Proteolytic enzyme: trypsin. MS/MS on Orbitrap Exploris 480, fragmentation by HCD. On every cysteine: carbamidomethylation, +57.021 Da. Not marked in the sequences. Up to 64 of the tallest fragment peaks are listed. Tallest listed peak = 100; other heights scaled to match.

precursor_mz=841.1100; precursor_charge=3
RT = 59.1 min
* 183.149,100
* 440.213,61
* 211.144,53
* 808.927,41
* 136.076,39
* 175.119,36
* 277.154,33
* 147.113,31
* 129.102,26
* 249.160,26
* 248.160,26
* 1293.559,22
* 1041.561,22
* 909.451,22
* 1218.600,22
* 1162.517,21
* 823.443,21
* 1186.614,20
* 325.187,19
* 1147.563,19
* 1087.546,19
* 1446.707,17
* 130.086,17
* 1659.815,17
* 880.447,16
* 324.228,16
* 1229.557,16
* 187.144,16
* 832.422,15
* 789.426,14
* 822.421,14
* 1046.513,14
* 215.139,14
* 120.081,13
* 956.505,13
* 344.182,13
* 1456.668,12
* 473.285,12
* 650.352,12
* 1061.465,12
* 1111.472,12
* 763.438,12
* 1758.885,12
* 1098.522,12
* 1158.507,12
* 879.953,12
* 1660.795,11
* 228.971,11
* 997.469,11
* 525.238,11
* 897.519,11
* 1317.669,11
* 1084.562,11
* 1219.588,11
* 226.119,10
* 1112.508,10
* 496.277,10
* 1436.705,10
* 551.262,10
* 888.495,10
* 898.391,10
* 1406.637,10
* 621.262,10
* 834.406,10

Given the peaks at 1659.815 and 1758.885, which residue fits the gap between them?
That is a gap of 99.070, so it matches valine (V) (residue mass 99.068).

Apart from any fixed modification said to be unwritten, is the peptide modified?
Modifications to report: none.

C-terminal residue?
Lysine [K].

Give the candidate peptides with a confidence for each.
PINDPLIVNVEVATHSGTITSDTK
Assignment confidence: 99%

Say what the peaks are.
{"147.113": "y1", "248.160": "y2", "551.262": "y5", "822.421": "y8", "909.451": "y9", "1046.513": "y10", "1147.563": "y11", "1218.600": "y12", "1317.669": "y13", "1446.707": "y14", "1659.815": "y16", "1758.885": "y17", "879.953": "y17^2", "1041.561": "y20^2", "211.144": "b2", "325.187": "b3", "440.213": "b4", "650.352": "b6", "763.438": "b7", "129.102": "y1-H2O", "130.086": "y1-NH3", "183.149": "a2", "187.144": "int. TI-CO", "215.139": "int. TI", "324.228": "int. PLI", "880.447": "y17^2 13C"}